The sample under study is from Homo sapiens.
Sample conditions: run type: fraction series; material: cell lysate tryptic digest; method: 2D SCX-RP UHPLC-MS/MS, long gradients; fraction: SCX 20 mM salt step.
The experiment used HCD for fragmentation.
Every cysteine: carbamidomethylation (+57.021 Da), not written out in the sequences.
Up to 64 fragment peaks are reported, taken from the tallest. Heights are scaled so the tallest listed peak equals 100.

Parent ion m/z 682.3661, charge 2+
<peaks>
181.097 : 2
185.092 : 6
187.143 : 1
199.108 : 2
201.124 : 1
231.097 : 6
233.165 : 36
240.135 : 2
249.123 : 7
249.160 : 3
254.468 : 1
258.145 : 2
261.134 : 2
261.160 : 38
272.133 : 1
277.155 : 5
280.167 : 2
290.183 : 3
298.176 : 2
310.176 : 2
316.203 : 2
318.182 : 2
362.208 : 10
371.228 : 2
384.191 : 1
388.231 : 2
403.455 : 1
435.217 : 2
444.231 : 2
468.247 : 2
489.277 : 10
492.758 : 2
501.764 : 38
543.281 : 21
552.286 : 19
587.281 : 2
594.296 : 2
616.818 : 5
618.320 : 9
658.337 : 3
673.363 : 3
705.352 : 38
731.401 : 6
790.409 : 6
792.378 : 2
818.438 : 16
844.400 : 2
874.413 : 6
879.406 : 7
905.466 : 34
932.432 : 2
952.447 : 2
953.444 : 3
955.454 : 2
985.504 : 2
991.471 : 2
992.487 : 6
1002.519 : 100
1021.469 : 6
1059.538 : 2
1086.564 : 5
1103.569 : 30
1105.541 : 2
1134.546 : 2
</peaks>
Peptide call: LFTPSLSETVNR, probability 99%
Modified residues: none
Chemical formula: C60H98N16O20
Calculated mass: 1362.7143 Da
Precursor mass error: +2.4 ppm
Bonds covered: 8 of 11
Protein: Nuclear pore complex protein Nup205 (NUP205, Q92621)
Location: 1781-1792
Protein's organism: Homo sapiens
Neutral mass: 1362.718 Da
Order not shown by the fragments: L1-F2, V10-R12
Assignments: 181.097 -> internal TP-H2O, 185.092 -> internal PS, 199.108 -> internal TP, 201.124 -> internal SL, 231.097 -> internal ET, 233.165 -> a(2), 249.123 -> internal FT, 261.160 -> b(2), 272.133 -> y(2)-NH3, 280.167 -> internal PSL-H2O, 298.176 -> internal PSL, 362.208 -> b(3), 388.231 -> y(3), 444.231 -> y(8)-H2O^2, 489.277 -> y(4), 492.758 -> y(9)-H2O^2, 501.764 -> y(9)^2, 543.281 -> y(10)-H2O^2, 552.286 -> y(10)^2, 616.818 -> y(11)-H2O^2, 618.320 -> y(5), 673.363 -> precursor-H2O^2, 705.352 -> y(6), 818.438 -> y(7), 905.466 -> y(8), 985.504 -> y(9)-NH3, 1002.519 -> y(9), 1103.569 -> y(10)